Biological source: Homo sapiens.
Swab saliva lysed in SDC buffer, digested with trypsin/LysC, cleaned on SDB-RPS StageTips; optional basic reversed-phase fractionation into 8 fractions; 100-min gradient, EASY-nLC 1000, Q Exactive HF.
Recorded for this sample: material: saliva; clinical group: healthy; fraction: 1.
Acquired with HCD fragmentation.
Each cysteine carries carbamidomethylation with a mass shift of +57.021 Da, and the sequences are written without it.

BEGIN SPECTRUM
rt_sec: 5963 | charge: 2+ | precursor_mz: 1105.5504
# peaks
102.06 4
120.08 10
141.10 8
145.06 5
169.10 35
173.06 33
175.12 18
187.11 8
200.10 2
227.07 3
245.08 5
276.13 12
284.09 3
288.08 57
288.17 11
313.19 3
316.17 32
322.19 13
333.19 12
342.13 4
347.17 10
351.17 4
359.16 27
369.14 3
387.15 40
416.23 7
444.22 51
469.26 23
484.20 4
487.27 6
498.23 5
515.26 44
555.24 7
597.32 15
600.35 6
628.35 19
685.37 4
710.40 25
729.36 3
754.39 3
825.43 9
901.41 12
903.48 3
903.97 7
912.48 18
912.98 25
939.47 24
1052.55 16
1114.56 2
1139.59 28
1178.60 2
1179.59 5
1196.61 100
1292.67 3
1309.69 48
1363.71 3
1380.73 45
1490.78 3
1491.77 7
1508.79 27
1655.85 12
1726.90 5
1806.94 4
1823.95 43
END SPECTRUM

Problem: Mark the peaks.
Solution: 175.12 = y1 +R, 322.19 = y2 +F, 469.26 = y3 +F, 597.32 = y4 +Q, 710.40 = y5 +L, 825.43 = y6 +D, 939.47 = y7 +N, 1052.55 = y8 +L, 1139.59 = y9 +S, 1196.61 = y10 +G, 1309.69 = y11 +L, 1380.73 = y12 +A, 1508.79 = y13 +Q, 1655.85 = y14 +F, 1726.90 = y15 +A, 1823.95 = y16 +P, 912.48 = y16^2, 173.06 = b1 +(+43.01)-E, 288.08 = b2 +D, 387.15 = b3 +V, 484.20 = b4 +P, 555.24 = b5 +A, 901.41 = b8 +FQA, 1178.60 = y10-H2O, 1179.59 = y10-NH3, 1292.67 = y11-NH3, 1363.71 = y12-NH3, 1490.78 = y13-H2O, 1491.77 = y13-NH3, 903.48 = y16-H2O^2, 903.97 = y16-NH3^2, 369.14 = b3-H2O, 145.06 = a1, 359.16 = a3, 141.10 = internal PA-CO, 169.10 = internal PA, 200.10 = internal QA, 276.13 = internal FQ, 313.19 = internal QAL, 316.17 = internal PAF, 347.17 = internal AFQ, 444.22 = internal PAFQ, 515.26 = internal PAFQA, 628.35 = internal PAFQAL, 102.06 = imm. E, 120.08 = imm. F, 912.98 = y16^2 M+1

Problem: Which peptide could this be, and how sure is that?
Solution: (+43.01)-EDVPAFQALGSLNDLQFFR (confidence 0.99)

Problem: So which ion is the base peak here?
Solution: mz=1196.61; ion=y10; description=the last 10 residues (GSLNDLQFFR), charge 1+